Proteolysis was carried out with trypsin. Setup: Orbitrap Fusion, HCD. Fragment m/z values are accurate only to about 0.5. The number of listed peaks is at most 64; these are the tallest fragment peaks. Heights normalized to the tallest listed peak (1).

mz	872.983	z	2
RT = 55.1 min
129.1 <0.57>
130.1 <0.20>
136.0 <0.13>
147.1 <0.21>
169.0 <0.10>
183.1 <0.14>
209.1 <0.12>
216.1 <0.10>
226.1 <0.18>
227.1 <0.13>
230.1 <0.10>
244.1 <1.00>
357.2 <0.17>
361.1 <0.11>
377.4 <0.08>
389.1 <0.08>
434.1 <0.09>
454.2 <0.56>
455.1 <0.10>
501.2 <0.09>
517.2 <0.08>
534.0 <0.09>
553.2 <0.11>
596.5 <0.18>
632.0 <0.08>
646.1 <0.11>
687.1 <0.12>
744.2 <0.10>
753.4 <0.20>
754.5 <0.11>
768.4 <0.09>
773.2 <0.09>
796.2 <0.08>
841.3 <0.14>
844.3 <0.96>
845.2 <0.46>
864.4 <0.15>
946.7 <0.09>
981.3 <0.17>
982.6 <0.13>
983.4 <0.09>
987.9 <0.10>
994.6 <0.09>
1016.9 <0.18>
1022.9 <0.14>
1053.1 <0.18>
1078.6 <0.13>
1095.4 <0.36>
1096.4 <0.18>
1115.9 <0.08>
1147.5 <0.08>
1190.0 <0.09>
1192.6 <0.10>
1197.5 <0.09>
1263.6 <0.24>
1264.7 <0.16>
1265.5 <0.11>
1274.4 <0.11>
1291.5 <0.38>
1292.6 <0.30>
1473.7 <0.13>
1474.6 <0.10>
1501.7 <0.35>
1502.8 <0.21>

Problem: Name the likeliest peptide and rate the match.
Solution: REEPLQLDNPVPLPK
Confidence: almost certain, 99%

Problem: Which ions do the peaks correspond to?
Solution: 244.1 -> y2, 129.1 -> a1, 454.2 -> y4, 1291.5 -> b11, 1095.4 -> b9, 1501.7 -> b13, 1292.6 -> b11 13C, 1263.6 -> a11, 147.1 -> y1, 1502.8 -> b13 13C, 753.4 -> b6, 226.1 -> y2-18, 1096.4 -> b9 13C, 357.2 -> y3, 981.3 -> b8, 754.5 -> b6 13C, 553.2 -> y5, 1192.6 -> b10, 455.1 -> y4 13C, 632.0 -> y6-18

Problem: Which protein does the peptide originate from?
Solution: LOC446286 protein (mtdh.S, Q4QR19), residues 84 to 98; number of other genes with the same peptide: 2.

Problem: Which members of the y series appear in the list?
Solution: y1, y2, y3, y4 and y5.